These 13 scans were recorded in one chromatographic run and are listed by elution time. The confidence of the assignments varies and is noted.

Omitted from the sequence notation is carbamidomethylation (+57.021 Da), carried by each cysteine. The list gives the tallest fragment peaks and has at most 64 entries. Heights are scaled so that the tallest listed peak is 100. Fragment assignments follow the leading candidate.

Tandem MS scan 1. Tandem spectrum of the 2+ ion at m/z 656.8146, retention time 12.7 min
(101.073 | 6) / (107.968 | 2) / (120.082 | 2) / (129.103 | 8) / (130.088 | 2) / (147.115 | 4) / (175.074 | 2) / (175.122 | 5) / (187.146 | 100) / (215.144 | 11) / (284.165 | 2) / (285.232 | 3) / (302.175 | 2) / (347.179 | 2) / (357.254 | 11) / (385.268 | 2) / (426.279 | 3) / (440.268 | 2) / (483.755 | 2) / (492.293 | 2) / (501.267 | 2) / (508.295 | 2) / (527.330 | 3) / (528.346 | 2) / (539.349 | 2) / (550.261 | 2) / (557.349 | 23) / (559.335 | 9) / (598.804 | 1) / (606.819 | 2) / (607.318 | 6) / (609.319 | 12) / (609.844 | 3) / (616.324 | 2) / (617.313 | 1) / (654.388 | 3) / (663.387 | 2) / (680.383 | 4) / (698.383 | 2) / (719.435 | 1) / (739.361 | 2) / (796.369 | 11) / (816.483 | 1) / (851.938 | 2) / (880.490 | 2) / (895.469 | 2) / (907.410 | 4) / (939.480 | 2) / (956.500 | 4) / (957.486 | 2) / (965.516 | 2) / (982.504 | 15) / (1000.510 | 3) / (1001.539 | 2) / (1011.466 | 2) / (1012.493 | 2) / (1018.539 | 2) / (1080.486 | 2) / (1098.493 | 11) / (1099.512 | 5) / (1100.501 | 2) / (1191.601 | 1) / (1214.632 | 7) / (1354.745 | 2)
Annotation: 101.073: Q immonium, 129.103: y1-18, 130.088: y1-17, 147.115: y1, 175.074: int. SS, 187.146: a2, 215.144: b2, 284.165: b3-18, 302.175: b3, 357.254: y3, 426.279: y4-98, 527.330: y5-98, 796.369: y7, 907.410: y8-17, 1000.510: y10-98, 1011.466: y9, 1080.486: y10-18, 1098.493: y10
Top hit: TLSSQGNTS(ph)PLK
How sure: 95%
Close rivals: TLSSQGNT(ph)SPLK (confidence 5%)
The fragments leave the site open.
Order not fixed by the main ion series: T1-L2, S4-Q5, G6-S9, P10-L11

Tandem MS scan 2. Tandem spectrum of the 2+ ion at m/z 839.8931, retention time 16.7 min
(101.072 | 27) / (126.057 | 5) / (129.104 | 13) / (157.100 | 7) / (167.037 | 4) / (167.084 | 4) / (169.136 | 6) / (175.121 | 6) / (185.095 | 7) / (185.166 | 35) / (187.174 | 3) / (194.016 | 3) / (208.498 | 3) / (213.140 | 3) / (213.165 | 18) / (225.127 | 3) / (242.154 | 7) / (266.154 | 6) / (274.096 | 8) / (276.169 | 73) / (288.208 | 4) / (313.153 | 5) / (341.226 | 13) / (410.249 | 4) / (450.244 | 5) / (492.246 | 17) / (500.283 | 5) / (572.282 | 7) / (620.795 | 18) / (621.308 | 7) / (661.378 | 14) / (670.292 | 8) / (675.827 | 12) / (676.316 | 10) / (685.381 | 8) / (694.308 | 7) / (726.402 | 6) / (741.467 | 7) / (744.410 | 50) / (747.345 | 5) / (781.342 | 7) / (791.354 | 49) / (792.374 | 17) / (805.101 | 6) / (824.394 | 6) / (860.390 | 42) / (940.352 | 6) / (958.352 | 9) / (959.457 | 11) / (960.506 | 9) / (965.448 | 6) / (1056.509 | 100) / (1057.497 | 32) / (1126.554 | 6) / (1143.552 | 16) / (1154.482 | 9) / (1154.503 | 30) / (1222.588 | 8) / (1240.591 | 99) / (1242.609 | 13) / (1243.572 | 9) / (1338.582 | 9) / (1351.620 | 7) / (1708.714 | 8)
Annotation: 101.072: Q immonium, 157.100: int. PS-28, 167.084: int. PS-18, 175.121: y1, 185.095: int. PS, 185.166: a2, 213.165: b2, 242.154: int. LQ, 276.169: y2, 313.153: int. QPS, 341.226: b3, 492.246: y4, 572.282: y11-98(2+), 620.795: y12-98(2+), 694.308: y6, 781.342: y14-18(2+), 791.354: y7, 860.390: y8-98, 940.352: y8-18, 958.352: y8, 959.457: y9-98, 1056.509: y10-98, 1143.552: y11-98, 1154.482: y10, 1240.591: y12-98, 1338.582: y12
Top hit: VLQPSPVS(ph)PSDTDTR
How sure: 99%
Order not fixed by the main ion series: V1-L2, P4-S5, P6-V7, S10-D11, T12-D13

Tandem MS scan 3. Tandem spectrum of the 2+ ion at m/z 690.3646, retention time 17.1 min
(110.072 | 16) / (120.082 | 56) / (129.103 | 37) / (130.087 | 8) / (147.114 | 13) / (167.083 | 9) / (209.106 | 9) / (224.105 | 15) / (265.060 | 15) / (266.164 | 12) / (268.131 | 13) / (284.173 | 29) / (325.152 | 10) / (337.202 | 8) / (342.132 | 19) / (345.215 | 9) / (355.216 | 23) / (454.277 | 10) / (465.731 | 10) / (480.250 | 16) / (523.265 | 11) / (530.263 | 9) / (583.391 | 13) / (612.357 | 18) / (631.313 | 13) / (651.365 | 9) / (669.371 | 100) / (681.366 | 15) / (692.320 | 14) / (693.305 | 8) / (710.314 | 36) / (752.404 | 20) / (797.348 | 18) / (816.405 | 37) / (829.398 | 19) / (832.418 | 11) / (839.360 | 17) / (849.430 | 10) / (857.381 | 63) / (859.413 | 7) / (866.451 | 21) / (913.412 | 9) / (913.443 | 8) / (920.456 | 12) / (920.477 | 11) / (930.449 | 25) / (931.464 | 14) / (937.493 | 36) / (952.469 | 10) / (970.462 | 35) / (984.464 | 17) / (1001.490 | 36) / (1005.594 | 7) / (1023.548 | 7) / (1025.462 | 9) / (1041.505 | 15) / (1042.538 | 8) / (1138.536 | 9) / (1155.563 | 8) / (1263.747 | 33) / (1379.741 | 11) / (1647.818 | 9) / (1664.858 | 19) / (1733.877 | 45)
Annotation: 129.103: y1-18, 130.087: y1-17, 147.114: y1, 345.215: y3, 681.366: p-18(2+), 797.348: y7, 1025.462: y9, 1138.536: y10
Top hit: KLLLDPS(ph)STPTK
How sure: 35%
Close rivals: KLLLDPSS(ph)TPTK (confidence 30%); KLLLDPSST(ph)PTK (confidence 20%)
The fragments leave the site open.

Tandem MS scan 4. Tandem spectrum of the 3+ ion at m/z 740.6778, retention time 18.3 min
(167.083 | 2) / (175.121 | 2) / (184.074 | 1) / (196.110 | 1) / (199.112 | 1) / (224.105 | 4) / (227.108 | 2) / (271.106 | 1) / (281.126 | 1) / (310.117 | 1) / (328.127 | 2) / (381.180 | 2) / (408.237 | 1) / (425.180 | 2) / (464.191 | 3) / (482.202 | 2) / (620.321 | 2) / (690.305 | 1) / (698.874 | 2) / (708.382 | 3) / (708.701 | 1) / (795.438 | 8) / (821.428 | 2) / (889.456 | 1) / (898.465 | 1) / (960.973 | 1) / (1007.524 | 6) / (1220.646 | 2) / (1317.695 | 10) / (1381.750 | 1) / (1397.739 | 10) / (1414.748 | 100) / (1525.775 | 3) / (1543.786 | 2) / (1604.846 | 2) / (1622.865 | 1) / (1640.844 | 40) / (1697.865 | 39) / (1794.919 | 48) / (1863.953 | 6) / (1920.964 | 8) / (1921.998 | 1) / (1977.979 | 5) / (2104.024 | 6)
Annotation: 175.121: y1, 184.074: b3-18, 328.127: b5-98, 381.180: int. PGPE, 408.237: int. PPGR, 425.180: b6-98, 482.202: b7-98, 620.321: int. PPGRPD, 698.874: y13-18(2+), 795.438: y7, 889.456: y17-17(2+), 1007.524: y9, 1220.646: y11, 1317.695: y12, 1414.748: y13, 1525.775: y14-18, 1543.786: y14, 1640.844: y15, 1697.865: y16, 1794.919: y17, 1863.953: y18-98, 1920.964: y19-98, 1977.979: y20-98
Top hit: GSGGS(ph)PGPEPPGRPDGSSLLYR
How sure: 95%
Order not fixed by the main ion series: G1-S5, G12-R13, P14-D15, G16-Y21

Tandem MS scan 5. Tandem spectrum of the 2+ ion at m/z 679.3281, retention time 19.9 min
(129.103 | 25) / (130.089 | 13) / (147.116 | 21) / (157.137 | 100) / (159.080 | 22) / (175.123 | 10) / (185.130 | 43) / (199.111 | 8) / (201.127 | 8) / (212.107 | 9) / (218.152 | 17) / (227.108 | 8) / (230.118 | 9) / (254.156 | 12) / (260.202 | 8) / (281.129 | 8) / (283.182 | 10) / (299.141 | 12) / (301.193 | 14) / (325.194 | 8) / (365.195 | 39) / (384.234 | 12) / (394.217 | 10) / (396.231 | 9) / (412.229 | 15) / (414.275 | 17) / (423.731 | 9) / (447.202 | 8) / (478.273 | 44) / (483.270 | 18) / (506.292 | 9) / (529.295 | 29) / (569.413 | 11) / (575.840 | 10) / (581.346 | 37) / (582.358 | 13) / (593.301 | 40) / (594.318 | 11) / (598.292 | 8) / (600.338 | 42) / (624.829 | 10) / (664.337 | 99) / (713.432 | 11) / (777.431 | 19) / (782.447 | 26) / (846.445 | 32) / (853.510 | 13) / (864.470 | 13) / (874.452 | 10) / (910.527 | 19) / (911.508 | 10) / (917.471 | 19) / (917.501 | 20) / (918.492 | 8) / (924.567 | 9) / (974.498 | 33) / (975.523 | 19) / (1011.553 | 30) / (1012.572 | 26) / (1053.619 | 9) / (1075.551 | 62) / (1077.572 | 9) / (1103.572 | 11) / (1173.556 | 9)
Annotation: 129.103: y1-18, 130.089: y1-17, 147.116: y1, 157.137: a2, 185.130: b2, 201.127: y2-17, 218.152: y2, 396.231: b5-18, 414.275: y4-64, 423.731: y8-98(2+), 478.273: y4, 593.301: y5, 600.338: y6-64, 664.337: y6, 777.431: y7, 846.445: y8-98, 974.498: y10-98, 1075.551: y11-98
Top hit: AITGAS(ph)LADIM(ox)AK
How sure: 85%
Close rivals: AIT(ph)GASLADIM(ox)AK (confidence 10%)
The fragments leave the site open.
Order not fixed by the main ion series: A1-I2, T3-S6, I10-M11

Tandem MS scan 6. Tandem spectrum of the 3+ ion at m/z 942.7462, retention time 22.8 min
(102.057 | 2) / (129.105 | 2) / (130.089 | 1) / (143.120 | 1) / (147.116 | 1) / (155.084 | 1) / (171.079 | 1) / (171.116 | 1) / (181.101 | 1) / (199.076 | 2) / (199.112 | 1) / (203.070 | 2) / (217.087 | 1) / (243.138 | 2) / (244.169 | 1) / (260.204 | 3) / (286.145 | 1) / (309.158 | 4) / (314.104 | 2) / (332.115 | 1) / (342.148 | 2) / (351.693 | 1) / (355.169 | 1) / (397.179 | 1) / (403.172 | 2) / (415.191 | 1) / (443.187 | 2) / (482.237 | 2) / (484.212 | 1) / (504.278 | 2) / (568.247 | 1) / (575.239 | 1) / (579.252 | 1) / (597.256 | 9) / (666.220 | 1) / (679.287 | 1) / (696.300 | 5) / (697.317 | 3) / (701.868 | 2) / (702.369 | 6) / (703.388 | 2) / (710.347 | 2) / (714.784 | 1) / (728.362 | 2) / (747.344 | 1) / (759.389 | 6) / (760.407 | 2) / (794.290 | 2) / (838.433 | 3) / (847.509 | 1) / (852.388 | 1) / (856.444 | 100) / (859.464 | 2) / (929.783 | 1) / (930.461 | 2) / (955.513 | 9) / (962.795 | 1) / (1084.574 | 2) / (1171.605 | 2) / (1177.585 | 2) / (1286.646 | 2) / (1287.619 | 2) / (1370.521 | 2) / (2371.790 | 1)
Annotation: 102.057: E immonium, 129.105: y1-18, 130.089: y1-17, 147.116: y1, 155.084: int. PG, 260.204: y2, 342.148: b4-98, 351.693: y6(2+), 504.278: y4, 568.247: b6-98, 597.256: int. PGPTED, 666.220: b6, 696.300: b7-98, 702.369: y6, 759.389: y7, 794.290: b7, 838.433: y8-18, 856.444: y8, 955.513: y9, 1084.574: y10, 1171.605: y11, 1286.646: y12, 1370.521: b12
Top hit: ASNS(ph)PEQSSCLEGLDSEVPGPTEDLK
How sure: 75%
Close rivals: AS(ph)NSPEQSSCLEGLDSEVPGPTEDLK (confidence 15%)
The fragments leave the site open.

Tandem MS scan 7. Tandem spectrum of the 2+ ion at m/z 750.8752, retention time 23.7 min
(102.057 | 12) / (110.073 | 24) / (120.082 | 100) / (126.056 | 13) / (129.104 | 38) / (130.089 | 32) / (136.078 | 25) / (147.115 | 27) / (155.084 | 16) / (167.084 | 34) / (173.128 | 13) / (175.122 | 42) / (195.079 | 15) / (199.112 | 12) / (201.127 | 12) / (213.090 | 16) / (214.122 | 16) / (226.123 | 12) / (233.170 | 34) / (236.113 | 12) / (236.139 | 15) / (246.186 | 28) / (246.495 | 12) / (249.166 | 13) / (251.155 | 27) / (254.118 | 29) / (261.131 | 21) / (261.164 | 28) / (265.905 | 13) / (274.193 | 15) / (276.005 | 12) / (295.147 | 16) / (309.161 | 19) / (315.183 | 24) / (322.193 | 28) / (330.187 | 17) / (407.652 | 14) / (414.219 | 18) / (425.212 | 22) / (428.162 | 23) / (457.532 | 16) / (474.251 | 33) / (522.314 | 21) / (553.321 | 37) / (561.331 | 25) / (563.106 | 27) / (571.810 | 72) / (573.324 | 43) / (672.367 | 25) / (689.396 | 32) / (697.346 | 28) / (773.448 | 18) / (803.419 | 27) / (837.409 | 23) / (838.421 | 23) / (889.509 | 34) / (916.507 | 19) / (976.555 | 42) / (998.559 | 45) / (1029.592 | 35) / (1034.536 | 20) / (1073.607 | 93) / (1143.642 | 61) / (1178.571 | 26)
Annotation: 120.082: F immonium, 129.104: y1-18, 130.089: y1-17, 147.115: y1, 233.170: a2, 246.186: y2, 261.164: b2, 330.187: b3-98, 428.162: b3, 561.331: y5, 571.810: y11-98(2+), 672.367: y6-17, 689.396: y6, 889.509: y8, 976.555: y9, 1073.607: y10
Top hit: LFS(ph)PSTVQDSLVK
How sure: 99%
Order not fixed by the main ion series: L1-F2, T6-V7, D9-L11

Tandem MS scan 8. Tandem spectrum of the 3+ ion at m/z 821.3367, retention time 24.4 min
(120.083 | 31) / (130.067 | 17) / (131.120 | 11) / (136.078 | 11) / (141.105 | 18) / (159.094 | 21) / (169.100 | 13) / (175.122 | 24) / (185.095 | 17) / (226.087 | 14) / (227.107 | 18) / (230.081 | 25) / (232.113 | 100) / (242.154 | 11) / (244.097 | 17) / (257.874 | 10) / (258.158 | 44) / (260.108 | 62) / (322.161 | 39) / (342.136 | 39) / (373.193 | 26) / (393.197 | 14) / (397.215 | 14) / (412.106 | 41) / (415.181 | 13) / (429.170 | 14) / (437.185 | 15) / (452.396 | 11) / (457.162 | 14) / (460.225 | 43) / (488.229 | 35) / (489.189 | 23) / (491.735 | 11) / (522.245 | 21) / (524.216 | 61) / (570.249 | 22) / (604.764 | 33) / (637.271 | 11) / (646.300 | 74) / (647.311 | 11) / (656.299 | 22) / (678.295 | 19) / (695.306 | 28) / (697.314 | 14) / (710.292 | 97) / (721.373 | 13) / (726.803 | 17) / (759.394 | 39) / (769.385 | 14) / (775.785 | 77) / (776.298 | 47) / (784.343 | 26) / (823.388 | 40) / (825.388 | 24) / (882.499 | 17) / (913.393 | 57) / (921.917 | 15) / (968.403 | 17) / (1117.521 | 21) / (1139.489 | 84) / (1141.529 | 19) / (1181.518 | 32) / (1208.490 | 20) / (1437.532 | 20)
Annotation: 159.094: W immonium, 175.122: y1, 232.113: a2, 258.158: y2-64, 260.108: b2, 322.161: y2, 373.193: b3, 437.185: y3, 457.162: int. DPED, 460.225: a4, 488.229: b4, 524.216: y4, 646.300: y5-64, 710.292: y5, 823.388: y6, 1181.518: y9
Top hit: CVIDPEDSS(ph)VVDNELWSDM(ox)R
How sure: 55%
Close rivals: CVIDPEDS(ph)SVVDNELWSDM(ox)R (confidence 35%)
The fragments leave the site open.

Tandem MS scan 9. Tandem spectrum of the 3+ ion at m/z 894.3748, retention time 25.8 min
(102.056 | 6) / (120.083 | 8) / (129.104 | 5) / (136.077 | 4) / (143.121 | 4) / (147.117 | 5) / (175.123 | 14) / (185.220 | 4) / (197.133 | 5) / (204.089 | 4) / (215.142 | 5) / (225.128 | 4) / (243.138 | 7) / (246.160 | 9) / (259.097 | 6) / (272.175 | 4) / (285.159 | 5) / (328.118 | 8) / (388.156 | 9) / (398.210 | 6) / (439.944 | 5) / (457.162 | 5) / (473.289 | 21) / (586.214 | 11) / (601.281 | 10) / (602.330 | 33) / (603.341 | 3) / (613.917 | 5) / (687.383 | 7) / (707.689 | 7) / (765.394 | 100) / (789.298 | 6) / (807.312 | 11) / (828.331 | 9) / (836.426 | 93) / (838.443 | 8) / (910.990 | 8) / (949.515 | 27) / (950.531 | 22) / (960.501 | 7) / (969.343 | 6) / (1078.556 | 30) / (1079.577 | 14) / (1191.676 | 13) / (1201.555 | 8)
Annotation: 102.056: a1, 120.083: F immonium, 136.077: Y immonium, 175.123: y1, 246.160: y2, 259.097: b2, 328.118: int. PDD, 388.156: b3-18, 457.162: int. PDDE, 473.289: y4, 602.330: y5, 765.394: y6, 807.312: b7-98, 836.426: y7, 949.515: y8, 1078.556: y9
Top hit: EEFAS(ph)TCPDDEEIELAYEQVAR
How sure: 50%
Close rivals: EEFAST(ph)CPDDEEIELAYEQVAR (confidence 35%)
The fragments leave the site open.

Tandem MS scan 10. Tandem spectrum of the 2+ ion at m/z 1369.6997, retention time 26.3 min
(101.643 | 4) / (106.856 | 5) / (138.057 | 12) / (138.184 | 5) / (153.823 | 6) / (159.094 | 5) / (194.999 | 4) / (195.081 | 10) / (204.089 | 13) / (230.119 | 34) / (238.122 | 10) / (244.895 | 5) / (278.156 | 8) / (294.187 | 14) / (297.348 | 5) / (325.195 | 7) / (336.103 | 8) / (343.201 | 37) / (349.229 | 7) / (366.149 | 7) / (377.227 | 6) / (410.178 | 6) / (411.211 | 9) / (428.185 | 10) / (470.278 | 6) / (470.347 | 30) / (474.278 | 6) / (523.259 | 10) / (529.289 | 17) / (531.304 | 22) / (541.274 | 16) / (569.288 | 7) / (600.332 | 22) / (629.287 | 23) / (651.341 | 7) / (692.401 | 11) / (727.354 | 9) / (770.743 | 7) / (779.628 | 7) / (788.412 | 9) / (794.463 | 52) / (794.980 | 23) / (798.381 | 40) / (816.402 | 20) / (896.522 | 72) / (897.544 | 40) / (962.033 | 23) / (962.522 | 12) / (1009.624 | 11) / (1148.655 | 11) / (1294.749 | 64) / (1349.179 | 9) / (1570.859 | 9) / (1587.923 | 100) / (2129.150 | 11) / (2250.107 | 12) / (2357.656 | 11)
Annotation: 159.094: W immonium, 230.119: b2, 325.195: b3-18, 343.201: b3, 470.347: y4, 529.289: b4, 794.463: y15(2+), 798.381: b7-18, 816.402: b7, 896.522: y8, 1009.624: y9, 1294.749: y12, 1570.859: y15-17, 1587.923: y15
Top hit: TQLWASEPGT(ph)PPVPTSLPSQNPILK
How sure: 75%
Close rivals: TQLWAS(ph)EPGTPPVPTSLPSQNPILK (confidence 15%)
The fragments leave the site open.

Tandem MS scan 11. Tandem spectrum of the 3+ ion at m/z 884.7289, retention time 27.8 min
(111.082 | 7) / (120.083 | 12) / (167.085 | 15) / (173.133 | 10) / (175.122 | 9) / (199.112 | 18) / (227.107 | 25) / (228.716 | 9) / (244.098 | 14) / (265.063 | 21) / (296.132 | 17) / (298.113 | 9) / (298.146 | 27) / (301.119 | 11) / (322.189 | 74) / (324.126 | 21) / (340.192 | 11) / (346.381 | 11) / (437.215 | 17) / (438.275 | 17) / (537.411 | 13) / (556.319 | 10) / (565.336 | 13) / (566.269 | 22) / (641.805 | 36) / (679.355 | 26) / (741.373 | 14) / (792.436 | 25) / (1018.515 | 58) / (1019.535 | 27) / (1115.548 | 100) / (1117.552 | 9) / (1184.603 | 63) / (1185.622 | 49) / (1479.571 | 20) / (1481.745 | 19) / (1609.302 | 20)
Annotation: 120.083: F immonium, 175.122: y1, 244.098: b2, 301.119: b3, 322.189: y2, 437.215: y3, 566.269: y4, 641.805: y10(2+), 679.355: y5, 741.373: y13-98(2+), 792.436: y6, 1018.515: y8, 1184.603: y10-98, 1481.745: y13-98
Top hit: DQGWGNSQSLPEAPS(ph)PELLEDFR
How sure: 90%
Order not fixed by the main ion series: D1-Q2, W4-A13, P14-S15, P16-E17

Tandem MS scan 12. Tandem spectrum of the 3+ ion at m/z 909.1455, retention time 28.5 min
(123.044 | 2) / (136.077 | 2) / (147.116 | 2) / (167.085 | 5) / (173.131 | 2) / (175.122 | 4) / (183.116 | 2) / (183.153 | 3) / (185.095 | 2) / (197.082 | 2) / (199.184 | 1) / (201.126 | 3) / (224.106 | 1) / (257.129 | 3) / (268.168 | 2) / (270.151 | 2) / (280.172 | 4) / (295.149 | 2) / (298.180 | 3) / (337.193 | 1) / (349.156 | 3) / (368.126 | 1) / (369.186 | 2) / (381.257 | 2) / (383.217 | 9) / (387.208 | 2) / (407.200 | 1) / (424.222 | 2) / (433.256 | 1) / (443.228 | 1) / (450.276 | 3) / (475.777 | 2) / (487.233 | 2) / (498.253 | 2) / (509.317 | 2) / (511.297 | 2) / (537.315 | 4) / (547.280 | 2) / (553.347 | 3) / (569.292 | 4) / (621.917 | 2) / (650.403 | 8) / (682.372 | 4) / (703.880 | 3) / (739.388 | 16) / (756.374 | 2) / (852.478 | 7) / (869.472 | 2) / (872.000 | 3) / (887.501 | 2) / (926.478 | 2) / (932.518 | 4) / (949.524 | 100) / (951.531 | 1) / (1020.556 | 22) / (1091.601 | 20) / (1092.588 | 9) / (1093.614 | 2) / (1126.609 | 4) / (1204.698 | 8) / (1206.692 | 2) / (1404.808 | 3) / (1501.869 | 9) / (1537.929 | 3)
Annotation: 136.077: Y immonium, 173.131: a2, 175.122: y1, 183.116: b2-18, 185.095: int. PS, 201.126: b2, 257.129: int. QQ, 268.168: int. PGL, 270.151: b3-98, 295.149: y2-17, 298.180: int. PSL, 349.156: int. GYQ, 368.126: b3, 381.257: int. PGLL, 383.217: y3, 424.222: b5-98, 498.253: y4, 537.315: b6-98, 569.292: y5, 650.403: b7-98, 682.372: y6, 739.388: y7, 852.478: y8, 932.518: y9-17, 949.524: y9, 1020.556: y10, 1091.601: y11, 1093.614: y21-18(2+), 1126.609: b11-98, 1204.698: y12, 1404.808: y14, 1501.869: y15
Top hit: SLS(ph)PGLLGYQQPSLLAAPLGLADAHR
How sure: 95%
Close rivals: S(ph)LSPGLLGYQQPSLLAAPLGLADAHR (confidence 5%)
The fragments leave the site open.
Order not fixed by the main ion series: S1-L2, P4-Q11, S13-L14, A24-H25

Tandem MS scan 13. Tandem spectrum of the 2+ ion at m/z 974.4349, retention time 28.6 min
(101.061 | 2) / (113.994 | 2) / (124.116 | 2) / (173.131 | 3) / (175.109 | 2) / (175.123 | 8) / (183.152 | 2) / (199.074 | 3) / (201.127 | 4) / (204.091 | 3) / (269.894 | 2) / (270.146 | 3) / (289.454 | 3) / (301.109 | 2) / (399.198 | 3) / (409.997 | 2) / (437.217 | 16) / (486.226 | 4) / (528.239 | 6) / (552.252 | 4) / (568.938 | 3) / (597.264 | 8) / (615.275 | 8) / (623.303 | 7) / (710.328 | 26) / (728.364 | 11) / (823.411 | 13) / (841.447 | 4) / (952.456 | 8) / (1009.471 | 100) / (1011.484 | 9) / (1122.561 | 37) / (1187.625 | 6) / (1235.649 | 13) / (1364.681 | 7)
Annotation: 173.131: a2, 175.123: y1, 201.127: b2, 270.146: b3-98, 399.198: b4-98, 437.217: y3, 486.226: b5-98, 552.252: y4, 615.275: b6-98, 710.328: y6, 728.364: b7-98, 823.411: y7, 841.447: b8-98, 952.456: y8, 1009.471: y9, 1122.561: y10, 1235.649: y11, 1364.681: y12
Top hit: SLS(ph)ESELIGELSADFDR
How sure: 70%
Close rivals: SLSES(ph)ELIGELSADFDR (confidence 25%)
The fragments leave the site open.

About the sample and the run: The sample derives from Mus musculus. The study asks how T cell receptor, TGF-beta receptor and IL-6 receptor signals combine to shape early kinase signalling during regulatory T cell versus Th17 induction. D10.G4.1 mouse CD4+ T cells were left unactivated or stimulated for 10 min with combinations of CD3/CD28 beads, TGF-beta1 and IL-6 (four biological replicates), and phosphopeptides were quantified label-free. Recorded for this sample: strain: D10.G4.1 T cell line; material: CD4+ T cells; time: 10 min; medium: RPMI 1640 with 10% fetal bovine serum and IL-2; extract: Fe-NTA phosphopeptide enrichment of tryptic digest. Digestion: trypsin. The instrument used was Q Exactive HF.